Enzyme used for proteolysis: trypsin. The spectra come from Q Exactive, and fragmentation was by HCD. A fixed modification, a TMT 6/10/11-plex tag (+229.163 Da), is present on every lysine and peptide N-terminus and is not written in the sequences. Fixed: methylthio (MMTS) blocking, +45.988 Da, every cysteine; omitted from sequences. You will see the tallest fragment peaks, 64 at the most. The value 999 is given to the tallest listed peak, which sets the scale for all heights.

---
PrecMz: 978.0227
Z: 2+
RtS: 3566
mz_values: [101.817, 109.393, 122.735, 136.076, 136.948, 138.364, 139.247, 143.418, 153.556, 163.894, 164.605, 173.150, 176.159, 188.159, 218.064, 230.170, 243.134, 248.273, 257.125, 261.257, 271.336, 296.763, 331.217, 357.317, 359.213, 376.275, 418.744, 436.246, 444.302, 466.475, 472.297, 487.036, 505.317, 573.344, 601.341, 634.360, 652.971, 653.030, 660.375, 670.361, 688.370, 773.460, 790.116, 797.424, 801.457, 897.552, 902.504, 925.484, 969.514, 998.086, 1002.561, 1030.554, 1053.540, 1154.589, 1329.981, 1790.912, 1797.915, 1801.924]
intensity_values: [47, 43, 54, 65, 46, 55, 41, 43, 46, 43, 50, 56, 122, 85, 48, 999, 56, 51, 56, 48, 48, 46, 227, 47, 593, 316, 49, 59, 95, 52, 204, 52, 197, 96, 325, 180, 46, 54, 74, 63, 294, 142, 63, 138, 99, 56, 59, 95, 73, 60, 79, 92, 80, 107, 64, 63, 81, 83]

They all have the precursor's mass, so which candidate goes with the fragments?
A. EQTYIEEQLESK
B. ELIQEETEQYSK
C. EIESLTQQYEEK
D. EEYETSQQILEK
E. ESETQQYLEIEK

C fits best. The matched b and y ions number 2 for A, 3 for B, 14 for C, 3 for D and 3 for E.

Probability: 99%
Identified fragments:
376.275 → y1
505.317 → y2
634.360 → y3
797.424 → y4
925.484 → y5
1053.540 → y6
1154.589 → y7
359.213 → b1
472.297 → b2
601.341 → b3
688.370 → b4
801.457 → b5
902.504 → b6
1030.554 → b7
670.361 → b4-H2O
331.217 → a1
444.302 → a2
573.344 → a3
660.375 → a4
773.460 → a5
1002.561 → a7
969.514 → parent-NH3^2
243.134 → int(IE)
257.125 → int(QQ)
136.076 → immonium Y
230.170 → tag ion